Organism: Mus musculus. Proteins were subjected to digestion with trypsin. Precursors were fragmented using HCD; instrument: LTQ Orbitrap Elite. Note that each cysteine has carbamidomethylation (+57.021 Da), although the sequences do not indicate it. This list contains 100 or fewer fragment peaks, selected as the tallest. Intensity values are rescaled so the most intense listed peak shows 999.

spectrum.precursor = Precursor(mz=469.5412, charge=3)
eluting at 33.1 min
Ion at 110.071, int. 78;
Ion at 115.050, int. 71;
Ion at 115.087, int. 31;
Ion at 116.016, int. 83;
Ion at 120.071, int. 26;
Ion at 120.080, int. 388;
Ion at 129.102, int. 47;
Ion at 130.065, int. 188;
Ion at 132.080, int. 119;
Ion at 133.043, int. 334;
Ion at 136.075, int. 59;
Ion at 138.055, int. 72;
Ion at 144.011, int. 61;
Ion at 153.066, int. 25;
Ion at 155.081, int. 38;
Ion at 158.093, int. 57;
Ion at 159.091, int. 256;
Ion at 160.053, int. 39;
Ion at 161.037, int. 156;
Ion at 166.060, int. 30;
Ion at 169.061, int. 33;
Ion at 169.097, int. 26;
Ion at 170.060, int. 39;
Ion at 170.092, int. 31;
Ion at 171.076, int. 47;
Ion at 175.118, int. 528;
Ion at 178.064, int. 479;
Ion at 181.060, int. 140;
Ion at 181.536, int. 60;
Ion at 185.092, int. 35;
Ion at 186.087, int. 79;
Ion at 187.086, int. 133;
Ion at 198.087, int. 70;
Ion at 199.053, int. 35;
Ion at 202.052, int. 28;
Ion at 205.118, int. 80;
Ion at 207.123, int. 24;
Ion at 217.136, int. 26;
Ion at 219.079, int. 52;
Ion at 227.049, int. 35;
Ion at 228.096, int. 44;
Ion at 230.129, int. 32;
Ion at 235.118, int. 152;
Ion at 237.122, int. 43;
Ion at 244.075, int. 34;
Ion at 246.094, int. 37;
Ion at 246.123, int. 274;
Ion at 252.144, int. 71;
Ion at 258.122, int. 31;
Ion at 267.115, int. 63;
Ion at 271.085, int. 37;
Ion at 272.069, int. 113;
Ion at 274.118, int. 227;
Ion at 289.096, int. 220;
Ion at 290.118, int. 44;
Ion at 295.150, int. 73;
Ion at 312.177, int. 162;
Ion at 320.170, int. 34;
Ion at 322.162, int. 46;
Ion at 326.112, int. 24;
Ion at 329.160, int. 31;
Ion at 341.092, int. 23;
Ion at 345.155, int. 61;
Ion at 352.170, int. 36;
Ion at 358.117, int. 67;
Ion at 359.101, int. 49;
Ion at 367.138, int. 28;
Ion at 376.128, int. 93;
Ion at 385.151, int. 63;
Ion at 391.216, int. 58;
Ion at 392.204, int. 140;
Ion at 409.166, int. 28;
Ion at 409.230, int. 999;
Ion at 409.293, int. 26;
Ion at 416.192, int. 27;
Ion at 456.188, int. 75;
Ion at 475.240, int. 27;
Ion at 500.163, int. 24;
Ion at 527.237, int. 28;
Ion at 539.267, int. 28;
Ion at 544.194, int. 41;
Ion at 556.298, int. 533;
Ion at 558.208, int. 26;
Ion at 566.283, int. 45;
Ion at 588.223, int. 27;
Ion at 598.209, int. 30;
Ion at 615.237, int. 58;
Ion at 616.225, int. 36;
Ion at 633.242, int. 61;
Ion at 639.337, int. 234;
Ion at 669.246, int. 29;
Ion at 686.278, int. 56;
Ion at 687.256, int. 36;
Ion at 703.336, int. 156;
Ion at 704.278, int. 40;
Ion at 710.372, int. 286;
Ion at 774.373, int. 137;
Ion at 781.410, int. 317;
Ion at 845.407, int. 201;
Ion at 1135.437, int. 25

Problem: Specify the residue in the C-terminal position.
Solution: R = arginine.

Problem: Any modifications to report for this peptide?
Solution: Yes, oxidation on M7.

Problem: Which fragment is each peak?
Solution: imm. H (110.071); imm. F (120.080); a1 (133.043); y1-NH3 (158.093); imm. W (159.091); y1 (175.118); y3^2+ (205.118); internal PH-CO (207.123); internal AM[+15.9949] (219.079); internal WA-CO (230.129); internal PH (235.118); internal SW-CO (246.123); internal WA (258.122); b2-H2O (271.085); b2-NH3 (272.069); internal SW (274.118); b2 (289.096); internal AAM[+15.9949] (290.118); y2-NH3 (295.150); y2 (312.177); y5-CH4SO^2+ (320.170); internal WAA (329.160); internal SWA (345.155); y5^2+ (352.170); b3-H2O (358.117); b3-NH3 (359.101); b3 (376.128); y3-H2O (391.216); y3-NH3 (392.204); y3 (409.230); internal SWAA (416.192); y4-NH3 (539.267); b4-H2O (544.194); y4 (556.298); b5-H2O (615.237); b5 (633.242); y5-CH4SO (639.337); b6-NH3 (687.256); y5 (703.336); b6 (704.278); y6-CH4SO (710.372); y6 (774.373); y7-CH4SO (781.410); y7 (845.407)

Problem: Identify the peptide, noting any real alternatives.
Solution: CQSWAAM[+15.9949]FPHR
Estimated confidence: confident

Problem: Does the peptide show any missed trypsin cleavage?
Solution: Missed sites: 0.

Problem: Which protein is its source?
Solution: Plasminogen (Plg, P20918), residues 398 to 408.